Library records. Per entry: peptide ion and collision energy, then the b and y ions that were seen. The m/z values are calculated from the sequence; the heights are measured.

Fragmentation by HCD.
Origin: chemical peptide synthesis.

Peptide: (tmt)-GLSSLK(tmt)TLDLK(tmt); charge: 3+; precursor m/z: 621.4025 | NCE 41
287.192[21] <b1>
376.276[33] <y1>
400.276[16] <b2>
487.308[14] <b3>
489.360[82] <y2>
522.845[18] <b6^2>
573.368[14] <b7^2>
574.340[19] <b4>
588.392[6] <y6^2>
604.387[21] <y3>
629.910[6] <b8^2>
644.934[3] <y7^2>
687.424[100] <b5>
717.471[16] <y4>
731.966[11] <y9^2>
743.966[6] <b10^2>
818.518[22] <y5>
1145.729[3] <b7>
1373.840[4] <b9>

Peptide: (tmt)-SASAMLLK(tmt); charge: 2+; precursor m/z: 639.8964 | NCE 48
317.202[54] <b1>
376.276[35] <y1>
388.239[42] <b2>
475.271[92] <b3>
489.360[18] <y2>
546.308[100] <b4>
602.444[8] <y3>
677.349[48] <b5>
733.484[4] <y4>
790.433[10] <b6>
804.521[2] <y5>
891.553[1] <y6>
903.517[1] <b7>

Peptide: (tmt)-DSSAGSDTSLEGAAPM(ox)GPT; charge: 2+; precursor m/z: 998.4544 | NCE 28
217.118[6] <y2>
274.140[4] <y3>
421.175[2] <y4>
518.228[100] <y5>
589.265[17] <y6>
660.302[2] <y7>
717.324[4] <y8>
849.379[9] <b7>
1037.458[5] <b9>
1150.542[5] <b10>
1279.585[11] <b11>
1336.607[7] <b12>
1407.644[20] <b13>
1478.681[41] <b14>

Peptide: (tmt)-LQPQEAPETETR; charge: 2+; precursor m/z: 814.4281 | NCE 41
175.119[29] <y1>
276.167[58] <y2>
343.254[94] <b1>
405.209[5] <y3>
471.313[100] <b2>
506.257[29] <y4>
568.366[2] <b3>
635.299[2] <y5>
696.424[12] <b4>
732.352[29] <y6>
803.389[40] <y7>
825.467[28] <b5>
896.504[24] <b6>
932.432[10] <y8>
1060.491[7] <y9>
1122.599[3] <b8>
1157.543[72] <y10>
1285.602[11] <y11>
1352.690[2] <b10>

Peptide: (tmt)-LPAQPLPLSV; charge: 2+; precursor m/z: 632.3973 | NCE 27
205.118[10] <y2>
318.202[2] <y3>
343.254[7] <b1>
415.255[76] <y4>
511.344[4] <b3>
625.392[9] <y6>
639.403[53] <b4>
736.456[2] <b5>
849.540[100] <b6>
1059.676[5] <b8>

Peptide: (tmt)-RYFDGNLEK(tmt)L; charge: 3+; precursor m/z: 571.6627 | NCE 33
132.102[4] <y1>
193.639[2] <b1^2>
275.171[2] <b2^2>
348.705[3] <b3^2>
366.247[1] <y4^2>
386.271[2] <b1>
406.219[100] <b4^2>
434.729[5] <b5^2>
489.360[32] <y2>
491.751[21] <b6^2>
548.293[18] <b7^2>
612.814[20] <b8^2>
618.402[26] <y3>
731.486[7] <y4>
811.430[3] <b4>
845.529[1] <y5>
868.451[1] <b5>
902.551[17] <y6>
982.494[3] <b6>
1224.621[1] <b8>

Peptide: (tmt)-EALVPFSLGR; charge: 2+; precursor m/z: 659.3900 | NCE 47
175.119[75] <y1>
232.140[19] <y2>
345.224[11] <y3>
359.213[76] <b1>
430.250[100] <b2>
432.257[10] <y4>
543.334[100] <b3>
579.325[3] <y5>
642.402[57] <b4>
676.378[25] <y6>
775.446[5] <y7>
886.524[2] <b6>
888.530[4] <y8>
959.567[10] <y9>
973.556[1] <b7>

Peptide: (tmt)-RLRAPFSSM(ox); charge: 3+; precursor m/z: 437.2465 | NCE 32
166.053[99] <y1>
193.639[4] <b1^2>
253.085[37] <y2>
328.232[19] <b3^2>
363.750[18] <b4^2>
412.277[9] <b5^2>
485.811[75] <b6^2>
529.327[100] <b7^2>
572.843[100] <b8^2>
584.238[4] <y5>

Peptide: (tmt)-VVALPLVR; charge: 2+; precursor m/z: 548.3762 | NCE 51
175.119[59] <y1>
274.187[8] <y2>
329.239[44] <b1>
387.271[2] <y3>
428.307[53] <b2>
484.324[15] <y4>
499.344[100] <b3>
597.408[3] <y5>
612.428[44] <b4>
668.445[3] <y6>
767.514[4] <y7>

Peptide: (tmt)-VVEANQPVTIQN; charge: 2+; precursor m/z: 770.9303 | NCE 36
133.061[5] <y1>
261.119[26] <y2>
329.239[17] <b1>
374.203[2] <y3>
428.307[22] <b2>
475.251[2] <y4>
557.350[40] <b3>
628.387[30] <b4>
671.372[3] <y6>
742.430[42] <b5>
870.488[100] <b6>
967.541[5] <b7>
1066.609[9] <b8>
1167.657[4] <b9>

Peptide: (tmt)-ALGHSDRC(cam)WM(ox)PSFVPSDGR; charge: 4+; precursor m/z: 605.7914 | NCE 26
175.119[12] <y1>
232.140[40] <y2>
266.130[23] <y5^2>
301.207[4] <b1>
304.690[6] <b4^2>
315.664[1] <y6^2>
347.167[3] <y3>
348.206[1] <b5^2>
376.192[1] <b8^3>
405.719[2] <b6^2>
414.291[3] <b2>
434.199[11] <y4>
438.219[9] <b9^3>
471.313[12] <b3>
483.770[4] <b7^2>
487.231[34] <b10^3>
531.252[100] <y5>
548.592[7] <b12^3>
563.785[7] <b8^2>
608.372[1] <b4>
630.321[16] <y6>
656.825[22] <b9^2>
695.404[3] <b5>
730.342[41] <b10^2>
777.389[24] <y7>
810.431[6] <b6>
822.385[13] <b12^2>
864.421[11] <y8>
895.919[8] <b13^2>
945.453[3] <b14^2>
961.474[12] <y9>

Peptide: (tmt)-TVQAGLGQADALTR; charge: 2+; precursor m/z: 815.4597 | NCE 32
175.119[27] <y1>
276.167[5] <y2>
331.218[41] <b1>
389.251[4] <y3>
430.286[33] <b2>
460.288[100] <y4>
558.345[35] <b3>
575.315[5] <y5>
629.382[22] <b4>
646.352[5] <y6>
686.403[20] <b5>
774.410[3] <y7>
799.488[22] <b6>
831.432[15] <y8>
856.509[8] <b7>
944.516[4] <y9>
984.568[8] <b8>
1001.537[20] <y10>
1055.605[4] <b9>
1072.575[20] <y11>
1170.632[28] <b10>
1200.633[18] <y12>
1241.669[6] <b11>
1299.702[16] <y13>
1354.753[4] <b12>
1455.800[4] <b13>